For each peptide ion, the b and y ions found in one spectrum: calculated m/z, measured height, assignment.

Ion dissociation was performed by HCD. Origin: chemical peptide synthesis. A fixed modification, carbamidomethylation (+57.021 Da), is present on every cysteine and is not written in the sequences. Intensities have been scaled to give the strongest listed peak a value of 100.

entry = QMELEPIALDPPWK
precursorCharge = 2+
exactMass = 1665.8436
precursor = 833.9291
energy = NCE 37
1036.583 9 y9 / 939.530 1 y8 / 826.446 4 y7
642.325 2 y5 / 527.298 100 y4 / 502.233 1 b4
430.245 14 y3 / 389.149 9 b3 / 333.192 4 y2
260.106 6 b2 / 147.113 2 y1

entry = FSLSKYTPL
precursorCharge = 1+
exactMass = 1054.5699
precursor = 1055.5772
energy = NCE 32
827.430 100 b7 / 726.382 74 b6 / 621.361 12 y5
563.319 31 b5 / 435.224 31 b4 / 348.192 10 b3
235.108 15 b2 / 229.155 18 y2

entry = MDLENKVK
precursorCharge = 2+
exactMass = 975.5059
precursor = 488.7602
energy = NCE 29
845.473 100 y7 / 830.408 2 b7 / 730.446 83 y6
617.362 56 y5 / 489.201 2 b4 / 488.319 51 y4
423.240 2 y7++ / 365.727 7 y6++ / 360.159 9 b3
247.075 69 b2 / 246.181 11 y2 / 147.113 14 y1

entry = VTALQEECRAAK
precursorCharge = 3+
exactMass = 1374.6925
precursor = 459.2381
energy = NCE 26
1104.547 1 y9 / 991.463 5 y8 / 863.404 9 y7
734.361 4 y6 / 638.819 89 y11++ / 605.319 2 y5
588.296 100 y10++ / 579.782 3 b10++ / 552.777 26 y9++
544.264 1 b9++ / 496.235 14 y8++ / 432.206 2 y7++
303.163 1 y5++ / 218.150 1 y2 / 201.123 15 b2
147.113 5 y1 / 145.097 2 y3++

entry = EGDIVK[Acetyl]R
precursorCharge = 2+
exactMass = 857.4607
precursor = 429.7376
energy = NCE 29
729.425 8 y6 / 672.404 13 y5 / 557.377 17 y4
444.293 100 y3 / 345.224 54 y2 / 302.098 6 b3
279.192 4 y4++ / 187.071 1 b2 / 175.119 14 y1

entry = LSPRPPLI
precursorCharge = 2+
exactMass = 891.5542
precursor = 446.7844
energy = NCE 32
779.477 21 y7 / 761.467 6 b7 / 692.445 100 y6
648.383 4 b6 / 595.393 4 y5 / 454.277 4 b4
439.292 24 y4 / 346.726 11 y6++ / 342.239 2 y3
276.169 5 b5++ / 201.123 17 b2 / 132.102 13 y1